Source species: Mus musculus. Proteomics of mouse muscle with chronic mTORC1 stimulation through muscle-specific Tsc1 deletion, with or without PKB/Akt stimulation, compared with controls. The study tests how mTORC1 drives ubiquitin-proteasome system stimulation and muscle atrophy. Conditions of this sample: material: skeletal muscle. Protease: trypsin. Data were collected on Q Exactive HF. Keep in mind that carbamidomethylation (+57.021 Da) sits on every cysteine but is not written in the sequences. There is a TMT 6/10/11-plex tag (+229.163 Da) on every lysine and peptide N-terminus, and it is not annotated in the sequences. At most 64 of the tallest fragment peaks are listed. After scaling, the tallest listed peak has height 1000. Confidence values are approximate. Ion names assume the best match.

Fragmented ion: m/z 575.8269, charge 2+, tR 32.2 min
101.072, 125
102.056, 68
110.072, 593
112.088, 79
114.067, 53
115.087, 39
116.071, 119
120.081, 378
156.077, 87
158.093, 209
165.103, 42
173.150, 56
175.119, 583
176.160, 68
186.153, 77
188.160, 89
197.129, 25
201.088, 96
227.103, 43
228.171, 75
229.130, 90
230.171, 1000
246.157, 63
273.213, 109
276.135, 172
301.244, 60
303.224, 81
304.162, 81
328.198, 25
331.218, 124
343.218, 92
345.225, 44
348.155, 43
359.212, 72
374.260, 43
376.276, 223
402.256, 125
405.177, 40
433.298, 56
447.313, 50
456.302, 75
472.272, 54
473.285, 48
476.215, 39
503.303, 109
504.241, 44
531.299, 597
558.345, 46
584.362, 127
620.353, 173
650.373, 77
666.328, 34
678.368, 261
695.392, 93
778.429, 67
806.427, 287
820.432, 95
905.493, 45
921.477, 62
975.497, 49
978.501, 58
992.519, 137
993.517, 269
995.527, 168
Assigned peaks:
m/z 175.119: y1 +R
m/z 246.157: y2 +A
m/z 345.225: y3 +V
m/z 473.285: y4 +Q
m/z 620.353: y5 +F
m/z 820.432: y7 +AE
m/z 331.218: b1 +T
m/z 402.256: b2 +A
m/z 531.299: b3 +E
m/z 678.368: b4 +F
m/z 806.427: b5 +Q
m/z 905.493: b6 +V
m/z 158.093: y1-NH3
m/z 229.130: y2-NH3
m/z 328.198: y3-NH3
m/z 303.224: a1
m/z 374.260: a2
m/z 503.303: a3
m/z 650.373: a4
m/z 778.429: a5
m/z 348.155: internal AEF
m/z 405.177: internal EFQ
m/z 476.215: internal AEFQ
m/z 101.072: imm. Q
m/z 102.056: imm. E
m/z 112.088: imm. R-NH3
m/z 120.081: imm. F
m/z 230.171: tag ion
Leading candidate: TAEFQVAR
Conf.: 99%
Lower-ranked matches: none in contention
PTMs: only the fixed ones; Calculated monoisotopic mass: 1149.6345 Da; Bonds covered: 7 of 7; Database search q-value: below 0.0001; Source protein: Phenylalanine--tRNA ligase beta subunit (Farsb, Q9WUA2); Location: 444-451; Stretches of unproven order: none